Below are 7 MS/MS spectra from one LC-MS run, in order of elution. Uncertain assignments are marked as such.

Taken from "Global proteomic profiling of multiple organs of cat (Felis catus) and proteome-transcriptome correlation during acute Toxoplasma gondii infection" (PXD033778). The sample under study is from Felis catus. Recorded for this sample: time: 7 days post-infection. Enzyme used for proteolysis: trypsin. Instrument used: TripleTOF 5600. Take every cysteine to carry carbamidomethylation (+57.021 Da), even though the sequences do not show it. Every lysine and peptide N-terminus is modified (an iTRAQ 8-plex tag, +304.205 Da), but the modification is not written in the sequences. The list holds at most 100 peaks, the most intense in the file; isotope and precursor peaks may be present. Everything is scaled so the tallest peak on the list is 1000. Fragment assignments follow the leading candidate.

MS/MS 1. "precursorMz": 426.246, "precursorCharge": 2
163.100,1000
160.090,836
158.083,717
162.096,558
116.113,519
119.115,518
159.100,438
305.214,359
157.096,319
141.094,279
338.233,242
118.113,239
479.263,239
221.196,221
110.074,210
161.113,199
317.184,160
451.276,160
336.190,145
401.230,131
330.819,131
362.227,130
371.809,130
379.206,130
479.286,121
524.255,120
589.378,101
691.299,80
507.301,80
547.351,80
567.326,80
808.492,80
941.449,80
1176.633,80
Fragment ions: no assignments
Potential peptides: unassigned
Observed mass: 850.477 Da

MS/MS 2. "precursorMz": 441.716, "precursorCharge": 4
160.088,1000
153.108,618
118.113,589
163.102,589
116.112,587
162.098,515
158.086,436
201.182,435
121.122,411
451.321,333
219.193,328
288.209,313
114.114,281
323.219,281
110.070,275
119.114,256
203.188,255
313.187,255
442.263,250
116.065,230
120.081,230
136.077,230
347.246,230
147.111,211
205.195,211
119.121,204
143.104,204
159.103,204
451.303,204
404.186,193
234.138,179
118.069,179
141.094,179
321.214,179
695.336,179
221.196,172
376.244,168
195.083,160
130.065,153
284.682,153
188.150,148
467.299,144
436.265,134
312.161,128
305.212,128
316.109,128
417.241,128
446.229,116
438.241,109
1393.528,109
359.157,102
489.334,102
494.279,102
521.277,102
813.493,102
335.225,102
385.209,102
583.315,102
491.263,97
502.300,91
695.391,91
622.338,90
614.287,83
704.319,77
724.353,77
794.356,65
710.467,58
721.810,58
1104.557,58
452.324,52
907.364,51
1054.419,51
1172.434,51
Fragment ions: no assignments
Potential peptides: none found
Observed mass: 1762.835 Da

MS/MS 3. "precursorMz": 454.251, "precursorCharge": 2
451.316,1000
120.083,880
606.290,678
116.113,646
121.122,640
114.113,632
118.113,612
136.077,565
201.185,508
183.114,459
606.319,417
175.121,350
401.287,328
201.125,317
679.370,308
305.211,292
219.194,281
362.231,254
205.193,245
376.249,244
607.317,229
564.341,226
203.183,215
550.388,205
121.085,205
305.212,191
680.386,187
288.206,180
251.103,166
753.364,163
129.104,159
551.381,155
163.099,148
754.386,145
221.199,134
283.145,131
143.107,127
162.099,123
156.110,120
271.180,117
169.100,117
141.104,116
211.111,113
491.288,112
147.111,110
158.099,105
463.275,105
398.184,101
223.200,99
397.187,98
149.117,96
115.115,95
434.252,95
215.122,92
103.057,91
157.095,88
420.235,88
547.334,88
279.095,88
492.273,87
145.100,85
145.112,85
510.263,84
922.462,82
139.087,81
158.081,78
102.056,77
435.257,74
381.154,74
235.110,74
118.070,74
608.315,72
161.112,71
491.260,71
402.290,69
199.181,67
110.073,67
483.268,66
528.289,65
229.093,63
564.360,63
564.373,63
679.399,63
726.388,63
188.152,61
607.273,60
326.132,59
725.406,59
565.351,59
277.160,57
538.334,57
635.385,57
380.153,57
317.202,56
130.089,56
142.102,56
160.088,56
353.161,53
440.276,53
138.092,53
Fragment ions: no assignments
Potential peptides: not identified
Observed mass: 906.487 Da

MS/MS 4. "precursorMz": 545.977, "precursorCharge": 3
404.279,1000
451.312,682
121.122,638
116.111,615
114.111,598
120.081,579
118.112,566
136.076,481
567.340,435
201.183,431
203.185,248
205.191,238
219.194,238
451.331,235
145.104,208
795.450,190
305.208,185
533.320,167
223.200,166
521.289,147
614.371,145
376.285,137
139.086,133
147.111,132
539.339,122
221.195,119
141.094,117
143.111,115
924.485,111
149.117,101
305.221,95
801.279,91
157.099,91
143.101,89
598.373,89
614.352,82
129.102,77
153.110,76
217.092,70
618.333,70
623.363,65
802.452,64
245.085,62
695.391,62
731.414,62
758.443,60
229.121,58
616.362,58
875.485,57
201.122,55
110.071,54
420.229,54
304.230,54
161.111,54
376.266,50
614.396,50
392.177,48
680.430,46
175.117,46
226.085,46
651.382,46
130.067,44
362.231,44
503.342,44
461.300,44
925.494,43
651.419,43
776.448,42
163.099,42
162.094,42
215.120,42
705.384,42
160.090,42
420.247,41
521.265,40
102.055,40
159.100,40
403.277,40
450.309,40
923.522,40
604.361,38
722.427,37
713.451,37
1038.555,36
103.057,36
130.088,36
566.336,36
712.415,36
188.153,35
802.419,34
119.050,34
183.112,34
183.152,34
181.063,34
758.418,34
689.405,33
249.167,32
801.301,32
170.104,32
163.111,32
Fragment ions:
102.055: imm E
114.111: reporter ion
116.111: reporter ion
118.112: reporter ion
121.122: reporter ion
136.076: imm Y
376.285: a1
392.177: YLD internal
404.279: b1
451.312: y1
539.339: a2
567.340: b2
598.373: y2
680.430: b3
695.391: y3-NH3
712.415: y3
795.450: b4
924.485: b5
925.494: b5+i
1038.555: b6
Potential peptides:
1. VYLDENFK, probability 90%
Monoisotopic mass: 1634.9129 Da
Explained intensity: 47%
Bond coverage: 7 of 7
Organism: Felis catus
Observed mass: 1634.909 Da

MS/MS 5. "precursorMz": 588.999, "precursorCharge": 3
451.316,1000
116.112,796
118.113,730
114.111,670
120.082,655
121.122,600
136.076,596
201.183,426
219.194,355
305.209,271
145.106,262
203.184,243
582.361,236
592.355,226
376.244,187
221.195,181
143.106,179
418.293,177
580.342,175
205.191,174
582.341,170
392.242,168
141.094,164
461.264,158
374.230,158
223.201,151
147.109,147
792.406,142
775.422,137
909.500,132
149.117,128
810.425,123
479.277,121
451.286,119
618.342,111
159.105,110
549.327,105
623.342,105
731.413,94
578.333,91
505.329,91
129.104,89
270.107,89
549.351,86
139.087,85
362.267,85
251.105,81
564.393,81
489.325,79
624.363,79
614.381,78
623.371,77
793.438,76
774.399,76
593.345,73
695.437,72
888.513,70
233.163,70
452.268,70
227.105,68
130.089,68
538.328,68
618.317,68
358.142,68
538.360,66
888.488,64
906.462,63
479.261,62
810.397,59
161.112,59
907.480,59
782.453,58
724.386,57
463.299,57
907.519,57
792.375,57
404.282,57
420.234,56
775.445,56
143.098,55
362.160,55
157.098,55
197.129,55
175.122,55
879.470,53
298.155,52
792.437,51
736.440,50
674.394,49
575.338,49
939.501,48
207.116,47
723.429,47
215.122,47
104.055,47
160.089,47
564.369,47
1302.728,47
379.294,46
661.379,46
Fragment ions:
114.111: reporter ion
116.112: reporter ion
118.113: reporter ion
121.122: reporter ion
136.076: imm Y
305.209: cleaved tag
392.242: b1
451.316: y1
614.381: y2
618.342: b3
731.413: b4
774.399: y3
Potential peptides:
1. SPELFLCYK, probability 60%
Observed mass: 1763.975 Da

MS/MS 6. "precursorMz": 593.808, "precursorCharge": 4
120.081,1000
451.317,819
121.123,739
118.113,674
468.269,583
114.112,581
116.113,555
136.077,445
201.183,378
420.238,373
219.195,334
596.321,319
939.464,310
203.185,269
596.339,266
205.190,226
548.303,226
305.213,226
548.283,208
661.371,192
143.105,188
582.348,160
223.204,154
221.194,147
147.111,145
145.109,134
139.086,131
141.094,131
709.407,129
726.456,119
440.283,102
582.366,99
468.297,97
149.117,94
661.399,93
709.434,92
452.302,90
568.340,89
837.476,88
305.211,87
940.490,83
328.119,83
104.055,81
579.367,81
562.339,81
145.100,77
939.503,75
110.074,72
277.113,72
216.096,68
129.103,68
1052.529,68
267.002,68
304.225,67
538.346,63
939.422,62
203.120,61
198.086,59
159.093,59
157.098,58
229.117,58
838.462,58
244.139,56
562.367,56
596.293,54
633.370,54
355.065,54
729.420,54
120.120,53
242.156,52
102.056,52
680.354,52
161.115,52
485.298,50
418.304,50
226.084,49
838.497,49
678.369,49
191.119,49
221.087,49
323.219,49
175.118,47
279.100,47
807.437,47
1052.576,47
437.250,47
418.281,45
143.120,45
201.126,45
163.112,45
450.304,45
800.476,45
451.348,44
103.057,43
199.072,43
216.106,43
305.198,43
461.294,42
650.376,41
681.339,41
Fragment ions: no assignments
Potential peptides: not identified
Observed mass: 2371.203 Da

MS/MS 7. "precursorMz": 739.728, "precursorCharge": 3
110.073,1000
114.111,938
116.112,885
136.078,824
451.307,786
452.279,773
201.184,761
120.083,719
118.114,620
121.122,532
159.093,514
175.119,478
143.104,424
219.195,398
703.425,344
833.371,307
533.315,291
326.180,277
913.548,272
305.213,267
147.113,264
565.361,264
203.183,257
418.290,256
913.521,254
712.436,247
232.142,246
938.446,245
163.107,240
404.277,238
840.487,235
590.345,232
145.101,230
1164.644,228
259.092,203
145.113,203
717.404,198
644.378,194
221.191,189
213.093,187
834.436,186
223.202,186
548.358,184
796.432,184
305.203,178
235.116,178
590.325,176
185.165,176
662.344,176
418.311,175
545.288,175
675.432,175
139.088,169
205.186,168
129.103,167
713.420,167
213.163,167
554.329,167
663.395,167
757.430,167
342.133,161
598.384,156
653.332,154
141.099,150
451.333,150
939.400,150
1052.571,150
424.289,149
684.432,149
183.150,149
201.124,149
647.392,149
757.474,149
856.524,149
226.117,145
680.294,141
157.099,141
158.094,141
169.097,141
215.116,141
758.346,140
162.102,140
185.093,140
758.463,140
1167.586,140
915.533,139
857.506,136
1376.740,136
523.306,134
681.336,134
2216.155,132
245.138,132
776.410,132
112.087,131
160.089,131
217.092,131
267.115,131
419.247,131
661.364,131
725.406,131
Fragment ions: no assignments
Potential peptides: no peptide assigned
Observed mass: 2216.162 Da